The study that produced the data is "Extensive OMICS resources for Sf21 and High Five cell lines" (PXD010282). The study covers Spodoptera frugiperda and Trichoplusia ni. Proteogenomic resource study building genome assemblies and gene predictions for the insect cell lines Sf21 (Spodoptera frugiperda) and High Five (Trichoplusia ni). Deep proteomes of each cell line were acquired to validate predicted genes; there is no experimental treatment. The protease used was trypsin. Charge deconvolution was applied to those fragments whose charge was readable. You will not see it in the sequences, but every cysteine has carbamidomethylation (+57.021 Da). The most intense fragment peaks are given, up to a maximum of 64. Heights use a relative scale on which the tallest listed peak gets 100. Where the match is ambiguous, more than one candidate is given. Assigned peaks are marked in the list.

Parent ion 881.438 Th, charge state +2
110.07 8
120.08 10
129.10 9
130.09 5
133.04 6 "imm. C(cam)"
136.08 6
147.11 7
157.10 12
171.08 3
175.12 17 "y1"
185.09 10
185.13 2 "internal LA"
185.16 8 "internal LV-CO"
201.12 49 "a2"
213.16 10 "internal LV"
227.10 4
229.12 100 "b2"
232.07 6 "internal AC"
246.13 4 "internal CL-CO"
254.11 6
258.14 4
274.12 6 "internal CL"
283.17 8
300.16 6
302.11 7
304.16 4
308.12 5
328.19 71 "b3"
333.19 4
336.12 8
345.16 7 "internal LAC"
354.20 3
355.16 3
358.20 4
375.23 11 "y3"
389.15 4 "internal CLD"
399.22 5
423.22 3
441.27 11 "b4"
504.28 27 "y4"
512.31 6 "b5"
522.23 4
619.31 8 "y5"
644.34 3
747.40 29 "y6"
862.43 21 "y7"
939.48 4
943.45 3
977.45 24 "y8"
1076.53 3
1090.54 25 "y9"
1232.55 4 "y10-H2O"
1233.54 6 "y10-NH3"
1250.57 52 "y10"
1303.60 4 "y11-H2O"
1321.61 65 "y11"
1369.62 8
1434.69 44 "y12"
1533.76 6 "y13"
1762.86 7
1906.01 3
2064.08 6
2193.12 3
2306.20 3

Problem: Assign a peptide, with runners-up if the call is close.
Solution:
#1 DLVLACLDDKDESIR: 0.99

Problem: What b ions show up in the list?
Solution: b2, b3, b4 and b5.

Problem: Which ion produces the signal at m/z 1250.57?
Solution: The signal at m/z 1250.57 is annotated y10: the last 10 residues (CLDDKDESIR), charge 1+.

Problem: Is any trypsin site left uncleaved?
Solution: The number of missed sites is 1: after K10.

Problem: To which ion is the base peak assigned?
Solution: m/z 229.12 is labelled b2, which refers to the first 2 residues (DL), charge 1+.